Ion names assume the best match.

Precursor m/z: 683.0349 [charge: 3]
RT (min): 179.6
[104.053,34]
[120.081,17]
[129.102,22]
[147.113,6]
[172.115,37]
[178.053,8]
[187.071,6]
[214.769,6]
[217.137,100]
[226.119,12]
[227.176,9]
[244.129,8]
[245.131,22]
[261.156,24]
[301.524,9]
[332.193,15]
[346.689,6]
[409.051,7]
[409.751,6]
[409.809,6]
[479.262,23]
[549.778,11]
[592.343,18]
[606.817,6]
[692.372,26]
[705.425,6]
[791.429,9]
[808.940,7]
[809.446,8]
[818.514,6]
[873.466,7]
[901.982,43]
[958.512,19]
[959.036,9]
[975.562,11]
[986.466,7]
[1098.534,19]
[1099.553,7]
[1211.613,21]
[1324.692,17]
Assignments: y1 +K at 147.11 | y2 +N at 261.16 | y3 +A at 332.19 | y4 +F at 479.26 | y5 +I at 592.34 | y6 +L at 705.43 | y7 +L at 818.51 | y14++ at 808.94 | y15++ +E at 873.47 | y16++ +G at 901.98 | y17++ +L at 958.51 | b2 +ML at 245.13 | y1-H2O at 129.10 | y2-NH3 at 244.13 | a2 at 217.14 | internal GE at 187.07 | internal LL at 227.18 | immonium M at 104.05 | immonium F at 120.08 | y14++ isotope at 809.45
Match: MLGEDELRDAVLLIFANK
ID confidence: 99%
Mods: none | Explained intensity: 63% | Cleavages seen: 11 of 17 | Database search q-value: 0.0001 | From protein: ADP-ribosylation factor (DPMN_120504, A0A9D4JS65) | Protein positions: 110-127 | Observed mass: 2046.083 Da | Order taken from the database: D5-V11

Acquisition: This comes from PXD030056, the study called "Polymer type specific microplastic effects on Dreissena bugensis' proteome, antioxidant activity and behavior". Sample origin: Dreissena rostriformis bugensis. Recorded for this sample: material: digestive gland. Digested with trypsin. Source instrument: Q Exactive HF-X.